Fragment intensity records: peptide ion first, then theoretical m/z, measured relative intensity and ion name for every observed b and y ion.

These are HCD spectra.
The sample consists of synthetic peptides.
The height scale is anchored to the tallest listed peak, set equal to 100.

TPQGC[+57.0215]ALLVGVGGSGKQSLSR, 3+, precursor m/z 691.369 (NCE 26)
175.119 6 y1
199.108 27 b2
262.151 4 y2
327.166 9 b3
359.714 2 y6++
375.235 2 y3
384.188 9 b4
388.225 4 y7++
431.741 7 y8++
460.251 13 y9++
462.267 7 y4
488.762 38 y10++
538.296 15 y11++
544.218 8 b5
566.807 59 y12++
590.326 14 y5
615.255 8 b6
616.341 46 y13++
672.883 46 y14++
718.421 4 y6
728.340 24 b7
729.425 28 y15++
764.944 29 y16++
775.442 14 y7
805.920 2 b17++
841.424 28 b8
844.959 22 y17++
862.474 7 y8
873.470 100 y18++
919.496 17 y9
937.499 52 y19++
940.492 10 b9
949.494 1 b20++
976.517 55 y10
986.026 5 y20++
997.514 15 b10
1075.585 6 y11
1096.582 3 b11
1132.607 31 y12
1153.603 1 b12
1231.675 11 y13
1344.759 3 y14

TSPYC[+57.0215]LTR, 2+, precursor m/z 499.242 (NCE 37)
175.119 13 y1
189.087 18 b2
276.167 7 y2
356.676 3 y5++
389.251 18 y3
405.202 33 y6++
448.718 1 y7++
549.281 85 y4
712.345 100 y5
722.318 1 b6
809.397 83 y6
896.429 3 y7

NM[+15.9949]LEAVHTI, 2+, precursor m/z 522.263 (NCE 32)
132.102 100 y1
233.150 34 y2
262.086 85 b2
370.208 47 y3
540.314 32 y5
669.357 41 y6
782.441 68 y7

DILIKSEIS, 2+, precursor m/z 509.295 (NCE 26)
106.050 21 y1
219.134 8 y2
229.118 61 b2
342.202 28 b3
395.239 9 y7++
400.232 1 b7++
435.209 2 y4
455.286 7 b4
456.774 1 b8++
563.304 39 y5
583.381 1 b5
670.413 1 b6
676.388 54 y6
789.472 100 y7
799.456 36 b7
912.540 11 b8

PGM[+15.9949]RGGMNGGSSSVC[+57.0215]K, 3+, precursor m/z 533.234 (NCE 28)
147.113 24 y1
155.081 13 b2
307.143 38 y2
352.154 27 b7++
409.176 35 b8++
437.687 26 b9++
466.197 15 b10++
493.244 18 y4
509.713 17 b11++
553.229 7 b12++
580.276 39 y5
596.745 11 b13++
646.280 8 b14++
667.308 35 y6
703.301 16 b7
722.310 25 y14++
724.329 48 y7
750.821 100 y15++
781.351 35 y8
895.394 7 y9

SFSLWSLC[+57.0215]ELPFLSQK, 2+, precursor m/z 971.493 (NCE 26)
147.113 12 y1
235.108 12 b2
322.140 42 b3
362.203 30 y3
435.224 25 b4
475.287 8 y4
621.303 34 b5
719.409 100 y6
754.384 10 y12++
832.493 30 y7
961.535 22 y8
1121.566 69 y9
1234.650 30 y10
1321.682 90 y11
1507.761 56 y12

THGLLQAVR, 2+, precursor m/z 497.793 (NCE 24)
175.119 5 y1
239.114 83 b2
274.187 1 y2
296.135 9 b3
345.224 3 y3
361.203 1 b7++
409.219 8 b4
410.737 1 b8++
447.269 46 y8++
473.283 8 y4
522.303 4 b5
586.367 14 y5
650.362 2 b6
699.451 8 y6
721.399 1 b7
756.473 100 y7
820.468 2 b8
893.532 1 y8